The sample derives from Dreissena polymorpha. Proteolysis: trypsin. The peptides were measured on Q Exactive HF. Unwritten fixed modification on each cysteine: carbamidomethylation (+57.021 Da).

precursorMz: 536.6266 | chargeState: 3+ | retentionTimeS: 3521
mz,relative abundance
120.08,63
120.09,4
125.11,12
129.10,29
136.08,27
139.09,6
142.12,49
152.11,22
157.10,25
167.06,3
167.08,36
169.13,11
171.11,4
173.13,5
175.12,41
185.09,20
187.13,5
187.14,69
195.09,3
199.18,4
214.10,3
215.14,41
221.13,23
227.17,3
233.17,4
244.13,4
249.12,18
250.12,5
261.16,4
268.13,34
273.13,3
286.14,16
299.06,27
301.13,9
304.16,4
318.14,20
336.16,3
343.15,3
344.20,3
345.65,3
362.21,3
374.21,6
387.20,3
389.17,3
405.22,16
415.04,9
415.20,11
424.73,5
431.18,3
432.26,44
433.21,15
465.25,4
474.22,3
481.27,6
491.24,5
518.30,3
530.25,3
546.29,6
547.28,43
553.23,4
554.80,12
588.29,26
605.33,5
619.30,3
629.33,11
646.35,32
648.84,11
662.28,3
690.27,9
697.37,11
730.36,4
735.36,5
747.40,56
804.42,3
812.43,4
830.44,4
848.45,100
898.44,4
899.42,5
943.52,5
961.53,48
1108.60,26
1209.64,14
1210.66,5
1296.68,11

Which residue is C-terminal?
Arginine, written R.

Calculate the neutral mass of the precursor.
Subtract 1.00728 from the m/z and multiply the result by 3: 1606.858 Da.

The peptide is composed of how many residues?
14 amino acid residues.

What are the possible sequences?
#1 LTPSTFLTTVDKER: 99%

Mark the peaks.
175.12 [y1 +R], 304.16 [y2 +E], 432.26 [y3 +K], 547.28 [y4 +D], 646.35 [y5 +V], 747.40 [y6 +T], 374.21 [y6 2+], 848.45 [y7 +T], 424.73 [y7 2+], 961.53 [y8 +L], 481.27 [y8 2+], 1108.60 [y9 +F], 554.80 [y9 2+], 1209.64 [y10 +T], 605.33 [y10 2+], 1296.68 [y11 +S], 648.84 [y11 2+], 697.37 [y12 2+ +P], 465.25 [y12 3+], 215.14 [b2 +LT], 830.44 [y7-H2O], 943.52 [y8-H2O], 546.29 [y9-NH3 2+], 629.33 [b6-H2O], 187.14 [a2], 157.10 [int(PS-CO)], 167.08 [int(PS-H2O)], 185.09 [int(PS)], 221.13 [int(TF-CO)], 233.17 [int(FL-CO)], 244.13 [int(DK)], 249.12 [int(TF)], 261.16 [int(FL)], 268.13 [int(TPS-H2O)], 286.14 [int(TPS)], 318.14 [int(STF-H2O)], 336.16 [int(STF)], 344.20 [int(TFL-H2O)], 362.21 [int(TFL)], 433.21 [int(PSTF)], 120.08 [Imm-F]